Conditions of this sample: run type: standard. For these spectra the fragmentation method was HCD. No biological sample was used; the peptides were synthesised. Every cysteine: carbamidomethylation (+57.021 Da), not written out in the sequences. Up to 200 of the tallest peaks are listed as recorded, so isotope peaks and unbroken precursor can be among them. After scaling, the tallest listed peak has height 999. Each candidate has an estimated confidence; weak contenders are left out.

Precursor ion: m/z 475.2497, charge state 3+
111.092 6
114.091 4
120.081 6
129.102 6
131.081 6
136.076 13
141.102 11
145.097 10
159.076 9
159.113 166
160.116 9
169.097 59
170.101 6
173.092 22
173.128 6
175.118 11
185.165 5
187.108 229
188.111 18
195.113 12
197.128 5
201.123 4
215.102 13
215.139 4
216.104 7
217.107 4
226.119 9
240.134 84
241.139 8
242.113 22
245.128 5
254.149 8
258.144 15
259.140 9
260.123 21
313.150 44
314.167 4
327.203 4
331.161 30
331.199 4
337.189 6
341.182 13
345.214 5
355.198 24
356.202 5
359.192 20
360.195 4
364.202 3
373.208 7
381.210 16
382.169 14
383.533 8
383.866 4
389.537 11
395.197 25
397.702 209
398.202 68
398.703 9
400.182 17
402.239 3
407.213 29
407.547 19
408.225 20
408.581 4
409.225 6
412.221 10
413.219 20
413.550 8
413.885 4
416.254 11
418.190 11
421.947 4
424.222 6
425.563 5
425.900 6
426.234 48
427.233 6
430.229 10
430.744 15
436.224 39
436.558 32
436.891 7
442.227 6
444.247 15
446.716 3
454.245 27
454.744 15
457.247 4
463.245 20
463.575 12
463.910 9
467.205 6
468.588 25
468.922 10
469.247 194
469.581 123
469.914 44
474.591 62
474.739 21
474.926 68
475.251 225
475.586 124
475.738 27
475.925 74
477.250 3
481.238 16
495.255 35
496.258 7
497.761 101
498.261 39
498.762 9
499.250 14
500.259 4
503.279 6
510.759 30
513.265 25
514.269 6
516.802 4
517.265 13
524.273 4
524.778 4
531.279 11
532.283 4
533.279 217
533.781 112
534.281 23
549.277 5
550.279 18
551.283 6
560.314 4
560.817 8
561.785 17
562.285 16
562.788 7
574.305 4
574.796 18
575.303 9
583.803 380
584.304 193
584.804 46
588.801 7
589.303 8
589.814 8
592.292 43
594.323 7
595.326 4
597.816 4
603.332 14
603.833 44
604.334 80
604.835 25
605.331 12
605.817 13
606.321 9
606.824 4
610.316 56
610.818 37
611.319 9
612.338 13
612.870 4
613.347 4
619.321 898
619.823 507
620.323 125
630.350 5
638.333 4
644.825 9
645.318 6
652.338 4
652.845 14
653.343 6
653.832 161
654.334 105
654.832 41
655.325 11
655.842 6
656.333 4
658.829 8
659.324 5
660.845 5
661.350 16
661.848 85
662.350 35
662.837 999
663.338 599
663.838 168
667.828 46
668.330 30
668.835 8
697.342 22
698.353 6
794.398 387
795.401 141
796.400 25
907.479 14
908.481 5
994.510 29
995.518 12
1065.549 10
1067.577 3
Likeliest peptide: VSATASIPFSCKR [99%]
Modified residues: only the fixed ones
Elemental formula: C61H102N18O19S
Calculated mass: 1422.7289 Da
Backbone bonds with an ion: 11 of 12
Identified fragments:
175.12 → y1
463.25 → y3
550.28 → y4
697.34 → y5
794.40 → y6
397.70 → y6++
907.48 → y7
454.25 → y7++
994.51 → y8
497.76 → y8++
1065.55 → y9
533.28 → y9++
583.80 → y10++
389.54 → y10+++
619.32 → y11++
413.22 → y11+++
662.84 → y12++
442.23 → y12+++
187.11 → b2
258.14 → b3
359.19 → b4
430.23 → b5
517.27 → b6
630.35 → b7
524.27 → y9-H2O++
574.80 → y10-H2O++
610.32 → y11-H2O++
653.83 → y12-H2O++
169.10 → b2-H2O
240.13 → b3-H2O
341.18 → b4-H2O
412.22 → b5-H2O
499.25 → b6-H2O
612.34 → b7-H2O
159.11 → a2
331.20 → a4
469.25 → precursor-H2O+++
475.25 → precursor+++
131.08 → internal SA-CO
145.10 → internal AT-CO
159.08 → internal SA
173.09 → internal AT
173.13 → internal SI-CO
201.12 → internal SI
242.11 → internal SAT-H2O
245.13 → internal PF
260.12 → internal SAT
331.16 → internal SATA
373.21 → internal TASI
120.08 → imm F
160.12 → a2 13C
170.10 → b2-H2O 13C
188.11 → b2 13C
241.14 → b3-H2O 13C
360.20 → b4 13C
398.20 → y6++ 13C
398.70 → y6++ 13C2
413.55 → y11+++ 13C
413.89 → y11+++ 13C2
454.74 → y7++ 13C
469.58 → precursor-H2O+++ 13C
469.91 → precursor-H2O+++ 13C2
475.59 → precursor+++ 13C
475.93 → precursor+++ 13C2
498.26 → y8++ 13C
498.76 → y8++ 13C2
524.78 → y9-H2O++ 13C
533.78 → y9++ 13C
534.28 → y9++ 13C2
551.28 → y4 13C
575.30 → y10-H2O++ 13C
584.30 → y10++ 13C
584.80 → y10++ 13C2
610.82 → y11-H2O++ 13C
611.32 → y11-H2O++ 13C2
613.35 → b7-H2O 13C
619.82 → y11++ 13C
620.32 → y11++ 13C2
654.33 → y12-H2O++ 13C
654.83 → y12-H2O++ 13C2
663.34 → y12++ 13C
663.84 → y12++ 13C2
795.40 → y6 13C
796.40 → y6 13C2
908.48 → y7 13C
995.52 → y8 13C